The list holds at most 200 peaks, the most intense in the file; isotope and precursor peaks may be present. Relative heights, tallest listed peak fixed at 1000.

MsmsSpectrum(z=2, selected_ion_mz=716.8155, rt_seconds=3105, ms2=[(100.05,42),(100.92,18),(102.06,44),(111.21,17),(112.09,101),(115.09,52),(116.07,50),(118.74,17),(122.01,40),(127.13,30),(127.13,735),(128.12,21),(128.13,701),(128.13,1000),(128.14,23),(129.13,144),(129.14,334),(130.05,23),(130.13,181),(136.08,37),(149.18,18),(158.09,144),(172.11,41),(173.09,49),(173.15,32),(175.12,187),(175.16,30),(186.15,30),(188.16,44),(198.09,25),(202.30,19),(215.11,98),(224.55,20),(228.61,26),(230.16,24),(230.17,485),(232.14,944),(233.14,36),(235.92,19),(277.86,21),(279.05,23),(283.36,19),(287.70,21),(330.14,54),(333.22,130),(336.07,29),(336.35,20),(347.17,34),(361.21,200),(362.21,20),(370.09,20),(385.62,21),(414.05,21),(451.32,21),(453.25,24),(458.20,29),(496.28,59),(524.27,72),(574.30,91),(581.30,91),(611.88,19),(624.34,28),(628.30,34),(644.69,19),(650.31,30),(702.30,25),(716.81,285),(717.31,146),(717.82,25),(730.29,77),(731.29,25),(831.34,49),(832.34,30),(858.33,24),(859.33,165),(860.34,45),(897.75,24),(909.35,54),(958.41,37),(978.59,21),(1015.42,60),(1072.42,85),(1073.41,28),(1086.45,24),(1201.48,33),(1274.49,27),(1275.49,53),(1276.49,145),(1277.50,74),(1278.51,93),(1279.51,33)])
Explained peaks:
* 128.13 = reporter ion
* 232.14 = y2
* 127.13 = reporter ion
* 128.13 = reporter ion
* 230.17 = tag ion
* 129.14 = reporter ion
* 716.81 = prec++
* 361.21 = b1
* 175.12 = y1
* 130.13 = reporter ion
* 859.33 = b5
* 717.31 = prec++ iso1
* 129.13 = reporter ion
* 158.09 = y1-NH3
* 333.22 = a1
* 112.09 = immonium R-NH3
* 215.11 = y2-NH3
* 574.30 = y6
* 581.30 = b3
* 1072.42 = y10
* 730.29 = b4
* 524.27 = b2
* 1015.42 = b7
* 496.28 = a2
* 909.35 = y9
* 330.14 = y3-NH3
* 831.34 = a5
* 860.34 = b5 iso1
* 102.06 = immonium E
* 958.41 = b6
* 136.08 = immonium Y
* 233.14 = y2 iso1
* 347.17 = y3
* 1201.48 = b9
* 127.13 = reporter ion
* 832.34 = a5 iso1
* 458.20 = y5-NH3
* 336.07 = internal GC[+45.9877]E
* 1073.41 = y10 iso1
* 731.29 = b4 iso1
* 702.30 = a4
* 717.82 = prec++ iso2
* 128.14 = reporter ion
* 279.05 = internal C[+45.9877]E
* 128.12 = reporter ion
* 370.09 = internal YGC[+45.9877]
* 362.21 = b1 iso1
Best candidate: [+229.1629]-MYGC[+45.9877]EVGADGR
Certainty: 99%
Alternative assignments: none close
Mods: a TMT 6/10/11-plex tag on the N-terminus and methylthio (MMTS) blocking on C4; Calculated monoisotopic mass: 1431.6148 Da; Precursor mass error: +1.2 ppm; Share of listed intensity explained: 83%; Backbone bonds with an ion: 10 of 10

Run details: The biological source of the sample is Oryctolagus cuniculus. The study tests whether microflow LC-MS/MS can replace nanoflow LC-MS/MS for deep TMT-based proteomics, applied to rabbit left ventricular myocardium from severe daunorubicin-induced cardiomyopathy. Three daunorubicin-treated and three saline control rabbits were TMT-labelled, pooled, and analysed after 1D or 2D (high-pH fractionation) separation. Digested with trypsin. Mass spectrometer Q Exactive, fragmentation HCD.